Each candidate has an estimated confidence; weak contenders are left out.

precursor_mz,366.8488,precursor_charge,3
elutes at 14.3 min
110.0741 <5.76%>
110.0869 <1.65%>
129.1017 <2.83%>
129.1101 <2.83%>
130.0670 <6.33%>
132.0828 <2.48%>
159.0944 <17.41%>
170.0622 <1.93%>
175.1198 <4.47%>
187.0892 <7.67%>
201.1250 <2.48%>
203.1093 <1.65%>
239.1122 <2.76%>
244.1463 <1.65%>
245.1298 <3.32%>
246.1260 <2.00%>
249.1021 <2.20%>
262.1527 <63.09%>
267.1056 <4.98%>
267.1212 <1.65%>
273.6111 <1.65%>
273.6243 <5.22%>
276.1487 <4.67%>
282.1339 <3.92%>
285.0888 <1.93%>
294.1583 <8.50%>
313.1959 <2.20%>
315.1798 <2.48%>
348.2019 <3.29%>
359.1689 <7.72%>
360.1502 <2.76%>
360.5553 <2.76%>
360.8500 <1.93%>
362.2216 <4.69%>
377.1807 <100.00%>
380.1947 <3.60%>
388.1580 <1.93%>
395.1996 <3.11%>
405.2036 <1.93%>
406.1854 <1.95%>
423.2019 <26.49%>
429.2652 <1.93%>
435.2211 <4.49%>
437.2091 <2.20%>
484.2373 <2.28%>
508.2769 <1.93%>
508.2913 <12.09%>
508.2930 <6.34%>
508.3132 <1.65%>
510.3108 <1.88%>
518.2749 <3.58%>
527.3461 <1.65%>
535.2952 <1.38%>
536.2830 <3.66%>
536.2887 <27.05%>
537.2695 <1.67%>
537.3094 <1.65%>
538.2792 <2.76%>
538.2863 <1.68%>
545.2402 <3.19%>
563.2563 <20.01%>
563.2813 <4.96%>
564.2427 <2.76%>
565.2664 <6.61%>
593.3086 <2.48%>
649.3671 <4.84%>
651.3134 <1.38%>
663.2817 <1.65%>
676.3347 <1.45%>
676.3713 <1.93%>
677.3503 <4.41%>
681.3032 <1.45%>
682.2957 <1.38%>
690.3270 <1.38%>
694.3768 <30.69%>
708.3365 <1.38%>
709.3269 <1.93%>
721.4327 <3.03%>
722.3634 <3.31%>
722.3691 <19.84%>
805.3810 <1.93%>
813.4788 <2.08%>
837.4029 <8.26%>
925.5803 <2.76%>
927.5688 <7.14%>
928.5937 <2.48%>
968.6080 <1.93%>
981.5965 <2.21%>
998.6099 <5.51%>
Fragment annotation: 110.0741: imm(H); 129.1017: a2; 159.0944: imm(W); 175.1198: y1; 244.1463: y2-18; 245.1298: y2-17; 262.1527: y2; 273.6243: y4-17^2; 276.1487: b3-18; 282.1339: y4^2; 294.1583: b3; 359.1689: y3-18; 360.1502: y3-17; 360.8500: prec-18^3; 377.1807: y3; 380.1947: HEL internal; 423.2019: b4; 508.2913: a5; 518.2749: b5-18; 536.2830: b5; 545.2402: y4-18; 563.2563: y4; 676.3347: y5; 722.3634: b6; 805.3810: y6; 837.4029: b7
Peptide call: GVHELWDSR
Reliability: 0.99
Molecular formula: C48H71N15O15 | Calculated monoisotopic mass: 1097.5254 Da | Cleavages seen: 6 of 8 | Measured neutral mass: 1097.525 Da | Order not fixed by the main ion series: G1-H3

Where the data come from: The biological material was derived from Taenia hydatigena. The peptides result from digestion with trypsin. The mass spectrometer was TripleTOF 5600.